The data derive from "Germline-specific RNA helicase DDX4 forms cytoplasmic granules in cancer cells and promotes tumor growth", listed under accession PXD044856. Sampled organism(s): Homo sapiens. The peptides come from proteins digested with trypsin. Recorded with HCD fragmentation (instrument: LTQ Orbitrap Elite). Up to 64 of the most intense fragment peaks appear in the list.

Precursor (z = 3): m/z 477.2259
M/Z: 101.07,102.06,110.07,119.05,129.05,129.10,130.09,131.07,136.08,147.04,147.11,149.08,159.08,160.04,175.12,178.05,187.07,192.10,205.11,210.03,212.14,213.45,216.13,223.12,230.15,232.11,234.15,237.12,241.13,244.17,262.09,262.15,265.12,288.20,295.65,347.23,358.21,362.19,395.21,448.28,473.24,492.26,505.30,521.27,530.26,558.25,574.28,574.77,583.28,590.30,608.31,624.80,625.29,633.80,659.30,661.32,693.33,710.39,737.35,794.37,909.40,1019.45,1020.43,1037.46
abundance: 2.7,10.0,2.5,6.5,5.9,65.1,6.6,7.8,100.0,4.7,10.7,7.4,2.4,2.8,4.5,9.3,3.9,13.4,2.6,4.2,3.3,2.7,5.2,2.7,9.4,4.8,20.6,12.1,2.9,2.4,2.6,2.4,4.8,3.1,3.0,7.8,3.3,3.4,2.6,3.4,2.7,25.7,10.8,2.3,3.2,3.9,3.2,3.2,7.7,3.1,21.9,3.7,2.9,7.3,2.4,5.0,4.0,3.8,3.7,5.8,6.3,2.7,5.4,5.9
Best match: YTKQDGECGTLSK, confident, 99%
Mods: none
Error: +0.3 ppm
Share of listed intensity explained: 73%
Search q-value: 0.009
From protein: Filaggrin-2 (FLG2, Q5D862)
Location: 18-30
Precursor neutral mass: 1428.656 Da
Fragment annotation: 136.08 (Y immonium) | 129.10 (y1-H2O) | 608.31 (y6) | 234.15 (y2) | 237.12 (a2) | 505.30 (y5) | 147.11 (y1) | 102.06 (E immonium) | 230.15 (TK internal) | 347.23 (y3) | 583.28 (y11^2) | 633.80 (y12^2) | 130.09 (y1-NH3) | 909.40 (y9) | 1037.46 (y10) | 794.37 (y8) | 1020.43 (y10-NH3) | 216.13 (y2-H2O) | 265.12 (b2) | 693.33 (b6) | 187.07 (GE internal) | 624.80 (y12-H2O^2) | 737.35 (y7) | 448.28 (y4) | 358.21 (TKQ internal) | 212.14 (TK-H2O internal) | 574.28 (y11-H2O^2) | 574.77 (y11-NH3^2) | 590.30 (y6-H2O) | 295.65 (y6-H2O^2) | 625.29 (y12-NH3^2) | 473.24 (TKQD internal) | 1019.45 (y10-H2O) | 101.07 (Q immonium) | 262.09 (CGT internal) | 159.08 (GT internal) | 521.27 (b4)